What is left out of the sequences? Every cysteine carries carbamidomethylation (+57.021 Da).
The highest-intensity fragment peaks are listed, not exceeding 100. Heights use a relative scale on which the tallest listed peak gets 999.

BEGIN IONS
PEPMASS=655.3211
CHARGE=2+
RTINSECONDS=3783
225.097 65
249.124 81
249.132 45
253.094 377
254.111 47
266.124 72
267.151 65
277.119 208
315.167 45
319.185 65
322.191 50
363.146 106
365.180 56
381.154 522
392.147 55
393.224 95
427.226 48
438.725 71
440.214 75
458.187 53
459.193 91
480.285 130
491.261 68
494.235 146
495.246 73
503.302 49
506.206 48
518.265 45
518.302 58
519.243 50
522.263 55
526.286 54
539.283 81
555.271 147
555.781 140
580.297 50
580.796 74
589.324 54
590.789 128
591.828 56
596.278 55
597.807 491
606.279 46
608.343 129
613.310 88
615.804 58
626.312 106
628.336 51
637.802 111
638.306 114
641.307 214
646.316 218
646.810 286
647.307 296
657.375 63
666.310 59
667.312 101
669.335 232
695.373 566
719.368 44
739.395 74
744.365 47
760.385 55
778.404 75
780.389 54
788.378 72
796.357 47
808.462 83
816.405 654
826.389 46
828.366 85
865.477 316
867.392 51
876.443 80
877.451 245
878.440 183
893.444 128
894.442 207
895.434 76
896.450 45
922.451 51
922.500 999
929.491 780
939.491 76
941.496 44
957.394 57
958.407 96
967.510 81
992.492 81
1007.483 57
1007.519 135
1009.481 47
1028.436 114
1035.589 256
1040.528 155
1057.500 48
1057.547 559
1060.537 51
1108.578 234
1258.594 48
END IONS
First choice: DHQLFFEAFR (secure)
Mods: none
Formula: C62H84N16O16
Precursor error: +1.9 ppm
Backbone bonds with an ion: 8 of 9
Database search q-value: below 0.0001
Residues the ladder does not order: F9-R10
Fragment ions:
322.19,y2
393.22,y3
522.26,y4
669.34,y5
816.41,y6
929.49,y7
1057.55,y8
597.81,y9^2
253.09,b2
381.15,b3
494.24,b4
641.31,b5
788.38,b6
1040.53,y8-NH3
363.15,b3-H2O
225.10,a2
613.31,a5
646.32,prec-H2O^2
646.81,prec-NH3^2
647.31,prec-NH3^2 13C

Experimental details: Sample source (organism): Adineta vaga. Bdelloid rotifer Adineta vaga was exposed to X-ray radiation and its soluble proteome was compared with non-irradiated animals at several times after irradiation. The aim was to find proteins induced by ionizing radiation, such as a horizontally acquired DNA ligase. Experimental condition: material: whole animal soluble protein extract. The proteins had been digested by trypsin. Instrument = timsTOF Pro.